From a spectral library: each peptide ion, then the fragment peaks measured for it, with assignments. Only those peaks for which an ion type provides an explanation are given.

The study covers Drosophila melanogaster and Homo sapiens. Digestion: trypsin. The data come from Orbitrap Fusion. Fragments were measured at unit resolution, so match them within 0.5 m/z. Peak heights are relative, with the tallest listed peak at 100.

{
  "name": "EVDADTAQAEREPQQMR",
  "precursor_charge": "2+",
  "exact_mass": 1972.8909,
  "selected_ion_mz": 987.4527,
  "peak_list": [[175.05, 10, "y1"], [201.11, 4, "a2"], [305.91, 4, "y2"], [397.19, 3, "b4-H2O"], [636.79, 4, "y10^2"], [659.26, 17, "y5"], [660.15, 4, "y5 iso1"], [722.86, 73, "y12^2"], [770.23, 4, "y6-H2O"], [788.23, 4, "y6"], [815.90, 77, "y14^2"], [830.33, 7, "b8"], [922.99, 21, "y16^2"], [944.27, 4, "y7"], [978.49, 100, "precursor-H2O^2"], [1186.60, 3, "b11"]]
}
Chance of being right: 99%

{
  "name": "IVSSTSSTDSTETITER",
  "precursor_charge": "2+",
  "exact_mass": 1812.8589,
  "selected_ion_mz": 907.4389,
  "peak_list": [[175.04, 26, "y1"], [185.16, 100, "a2"], [213.07, 83, "b2"], [282.14, 13, "b3-H2O"], [300.10, 34, "b3"], [304.11, 13, "y2"], [369.06, 13, "b4-H2O"], [405.12, 51, "y3"], [470.16, 14, "b5-H2O"], [518.20, 20, "y4"], [575.18, 13, "b6"], [602.26, 12, "y5-NH3"], [619.26, 31, "y5"], [620.14, 11, "y5 iso1"], [663.76, 12, "y12^2"], [714.45, 15, "y13^2"], [748.34, 20, "y6"], [749.21, 11, "y6 iso1"], [801.57, 17, "y15^2"], [849.33, 43, "y7"], [850.37, 16, "y7 iso1"], [898.63, 17, "precursor-H2O^2"], [936.28, 55, "y8"], [937.24, 17, "y8 iso1"], [1051.31, 71, "y9"], [1052.25, 27, "y9 iso1"], [1152.37, 52, "y10"], [1153.30, 20, "y10 iso1"], [1239.44, 37, "y11"], [1240.27, 26, "y11 iso1"]]
}
Chance of being right: 99%